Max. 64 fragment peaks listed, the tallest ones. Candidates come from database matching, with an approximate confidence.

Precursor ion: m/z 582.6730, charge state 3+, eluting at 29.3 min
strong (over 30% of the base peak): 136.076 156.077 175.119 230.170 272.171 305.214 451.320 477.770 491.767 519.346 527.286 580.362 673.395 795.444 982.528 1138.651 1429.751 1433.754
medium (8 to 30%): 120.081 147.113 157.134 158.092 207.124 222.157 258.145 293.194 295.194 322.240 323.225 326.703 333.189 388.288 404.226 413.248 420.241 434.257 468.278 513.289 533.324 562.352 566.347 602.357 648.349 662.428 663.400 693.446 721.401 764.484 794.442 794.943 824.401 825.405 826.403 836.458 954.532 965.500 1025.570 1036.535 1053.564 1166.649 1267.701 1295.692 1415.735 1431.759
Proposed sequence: (+304.21)-RASAYEALEK(+304.21)
Posterior probability: 0.90
PTMs: a TMTpro tag on the N-terminus and a TMTpro tag on K10; Precursor mass error: +0.2 ppm; Share of listed intensity explained: 45%; Protein: Mitochondrial import receptor subunit TOM34 (Tomm34, Q3KRD5); Residues: 91-100; Species: Rattus norvegicus; Precursor neutral mass: 1744.997 Da
Identified fragments:
mz,ion
451.32,y1
491.77,b6²⁺
982.53,b6
673.40,b4-NH3
136.08,immonium Y
580.36,y2
305.21,intact tag
527.29,b7²⁺
1138.65,a8
1053.56,b7
954.53,a6
764.48,y4
693.45,y3
1295.69,b9
1025.57,a7
562.35,y2-H2O
836.46,b5-NH3
1036.54,b7-NH3
602.36,b3-NH3
1267.70,a9
648.35,b9²⁺
1166.65,b8
965.50,b6-NH3

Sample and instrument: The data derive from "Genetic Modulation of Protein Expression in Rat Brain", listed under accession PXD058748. In terms of species, the sample is from Rattus norvegicus. Conditions of this sample: material: whole brain. The protease used was trypsin. MS2 spectra: HCD, acquired on Orbitrap Fusion.